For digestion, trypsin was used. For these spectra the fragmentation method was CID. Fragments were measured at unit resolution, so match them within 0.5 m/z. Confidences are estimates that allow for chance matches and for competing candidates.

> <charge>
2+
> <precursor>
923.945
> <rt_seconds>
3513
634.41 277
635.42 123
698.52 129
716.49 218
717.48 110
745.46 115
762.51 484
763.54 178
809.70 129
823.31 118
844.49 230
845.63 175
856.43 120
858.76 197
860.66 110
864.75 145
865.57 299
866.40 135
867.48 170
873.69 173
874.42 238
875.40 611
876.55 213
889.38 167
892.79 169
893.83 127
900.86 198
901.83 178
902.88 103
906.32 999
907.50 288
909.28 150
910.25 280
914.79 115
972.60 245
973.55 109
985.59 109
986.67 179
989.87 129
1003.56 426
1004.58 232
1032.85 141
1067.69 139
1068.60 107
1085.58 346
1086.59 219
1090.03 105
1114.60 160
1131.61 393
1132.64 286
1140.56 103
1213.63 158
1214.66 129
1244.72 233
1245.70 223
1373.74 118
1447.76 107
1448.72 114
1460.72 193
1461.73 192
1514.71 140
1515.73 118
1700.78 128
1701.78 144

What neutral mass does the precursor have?
Take the m/z, subtract 1.00728, multiply what remains by 2, and you get 1845.875 Da.

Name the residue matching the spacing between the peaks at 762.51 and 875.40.
Subtraction gives 112.89, which matches the residue mass of leucine or isoleucine (L/I) (113.08).

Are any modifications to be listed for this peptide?
Negative.

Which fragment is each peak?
{"634.41": "y(5)", "762.51": "y(6) +Q", "875.40": "y(7) +L", "1003.56": "y(8) +Q", "1131.61": "y(9) +Q", "1244.72": "y(10) +L", "1373.74": "y(11) +E", "1460.72": "y(12) +S", "716.49": "b(7)", "844.49": "b(8) +Q", "972.60": "b(9) +Q", "1085.58": "b(10) +L", "1213.63": "b(11) +Q", "1514.71": "b(14) +DDA", "1700.78": "b(15) +W", "985.59": "y(8)-H2O", "1114.60": "y(9)-NH3", "1067.69": "b(10)-H2O", "635.42": "y(5) isotope", "717.48": "b(7) isotope", "763.54": "y(6) isotope", "876.55": "y(7) isotope", "973.55": "b(9) isotope", "1004.58": "y(8) isotope", "1086.59": "b(10) isotope", "1132.64": "y(9) isotope", "1214.66": "b(11) isotope", "1245.70": "y(10) isotope", "1461.73": "y(12) isotope", "1515.73": "b(14) isotope", "1701.78": "b(15) isotope"}

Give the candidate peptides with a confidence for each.
  DSLASELQQLQDDAWK (confidence 99%)